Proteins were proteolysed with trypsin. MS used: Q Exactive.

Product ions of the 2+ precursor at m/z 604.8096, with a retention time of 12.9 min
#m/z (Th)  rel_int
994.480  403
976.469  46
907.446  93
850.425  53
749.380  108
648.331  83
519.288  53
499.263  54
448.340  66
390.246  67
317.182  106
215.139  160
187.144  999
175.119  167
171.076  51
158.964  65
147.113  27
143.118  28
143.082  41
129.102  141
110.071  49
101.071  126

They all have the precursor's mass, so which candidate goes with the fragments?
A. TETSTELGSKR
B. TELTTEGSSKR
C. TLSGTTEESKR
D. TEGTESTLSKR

C, peptide TLSGTTEESKR. How many b and y ions match? 2 for A, 2 for B, 9 for C and 2 for D.

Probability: 99%
Peak assignments:
| m/z | ion |
|---|---|
| 175.119 | y1 |
| 390.246 | y3 |
| 519.288 | y4 |
| 648.331 | y5 |
| 749.380 | y6 |
| 850.425 | y7 |
| 907.446 | y8 |
| 994.480 | y9 |
| 215.139 | b2 |
| 976.469 | y9-H2O |
| 187.144 | a2 |